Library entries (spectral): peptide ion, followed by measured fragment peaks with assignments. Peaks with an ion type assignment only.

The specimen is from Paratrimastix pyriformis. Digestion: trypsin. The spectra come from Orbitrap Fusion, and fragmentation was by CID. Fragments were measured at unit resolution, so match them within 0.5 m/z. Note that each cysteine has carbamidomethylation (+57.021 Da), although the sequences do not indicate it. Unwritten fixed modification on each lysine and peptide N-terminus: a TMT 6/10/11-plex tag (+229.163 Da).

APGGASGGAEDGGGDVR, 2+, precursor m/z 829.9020
273.33	5	a1
274.24	59	y2
301.24	21	b1
560.22	63	y6
583.27	5	b5
670.33	9	b6
675.36	9	y7
679.93	23	y16++
820.94	17	p-H2O++
855.43	5	b9
984.53	10	b10
989.61	6	y11
1076.41	4	y12
1099.60	69	b11
1156.44	4	b12
1358.78	72	y16
1359.80	6	y16 isotope
1385.82	100	b15
1386.70	8	b15 isotope
1484.85	7	b16
Estimated confidence: firm

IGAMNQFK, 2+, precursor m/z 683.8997
315.37	20	a1
343.38	24	b1
376.28	28	y1
400.33	16	b2
471.31	28	b3
523.33	22	y2
602.27	19	b4
651.52	18	y3
716.45	14	b5
765.43	29	y4
844.45	21	b6
896.53	31	y5
967.55	14	y6
991.65	20	b7
1024.76	100	y7
Estimated confidence: firm

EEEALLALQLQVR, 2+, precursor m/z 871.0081
359.14	37	b1
488.34	50	b2
515.25	20	y4
617.26	70	b3
618.22	32	b3 isotope
643.37	26	y5
688.31	100	b4
689.34	39	b4 isotope
756.51	57	y6
757.58	24	y6 isotope
801.40	87	b5
827.56	74	y7
862.32	52	p-H2O++
914.45	79	b6
915.52	59	b6 isotope
940.66	55	y8
985.53	64	b7
1053.68	37	y9
1098.65	24	b8
1124.81	40	y10
1253.84	32	y11
1382.88	25	y12
Estimated confidence: firm